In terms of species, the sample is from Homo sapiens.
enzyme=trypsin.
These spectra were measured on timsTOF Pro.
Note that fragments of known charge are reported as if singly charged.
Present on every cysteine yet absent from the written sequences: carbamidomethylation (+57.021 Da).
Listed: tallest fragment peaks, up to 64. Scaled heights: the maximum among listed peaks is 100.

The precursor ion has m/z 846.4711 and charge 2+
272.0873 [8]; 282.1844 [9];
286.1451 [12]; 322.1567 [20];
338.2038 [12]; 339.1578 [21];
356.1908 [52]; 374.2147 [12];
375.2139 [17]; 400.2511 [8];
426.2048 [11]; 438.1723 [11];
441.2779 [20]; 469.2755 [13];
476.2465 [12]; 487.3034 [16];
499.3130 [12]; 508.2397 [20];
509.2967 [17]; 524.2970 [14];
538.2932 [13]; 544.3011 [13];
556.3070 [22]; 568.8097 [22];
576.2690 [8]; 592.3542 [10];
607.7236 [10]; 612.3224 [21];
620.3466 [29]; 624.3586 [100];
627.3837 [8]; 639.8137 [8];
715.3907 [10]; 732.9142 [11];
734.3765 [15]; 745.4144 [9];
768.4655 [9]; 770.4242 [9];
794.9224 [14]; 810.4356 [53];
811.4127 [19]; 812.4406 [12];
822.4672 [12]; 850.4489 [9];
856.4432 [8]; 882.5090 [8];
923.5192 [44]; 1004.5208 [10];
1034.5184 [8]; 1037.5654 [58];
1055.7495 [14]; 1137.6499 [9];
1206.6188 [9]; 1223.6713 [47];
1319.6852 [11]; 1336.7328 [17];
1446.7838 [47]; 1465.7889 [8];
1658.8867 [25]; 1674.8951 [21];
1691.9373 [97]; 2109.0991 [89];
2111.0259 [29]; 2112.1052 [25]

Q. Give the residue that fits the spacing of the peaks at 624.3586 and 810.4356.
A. Observed difference: 186.0770. Matching residue: tryptophan (W). Residue mass: 186.0793.

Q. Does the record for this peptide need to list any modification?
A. No, none.

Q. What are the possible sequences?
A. LNQLSVNLWHLAQR - 99%

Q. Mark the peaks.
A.
356.1908,b3
374.2147,y3
469.2755,b4
487.3034,y4
538.2932,b5-18
556.3070,b5
568.8097,y9^2+
624.3586,y5
732.9142,y12^2+
810.4356,y6
882.5090,b8
923.5192,y7
1037.5654,y8
1206.6188,y10-17
1223.6713,y10
1336.7328,y11
1446.7838,y12-18
1691.9373,precursor

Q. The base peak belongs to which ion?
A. m/z 624.3586 is labelled y5, which refers to the last 5 residues (HLAQR), charge 1+.

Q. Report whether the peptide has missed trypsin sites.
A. Missed sites: 0.

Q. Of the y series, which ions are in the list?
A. y3, y4, y5, y6, y7, y8, y9, y10, y11 and y12.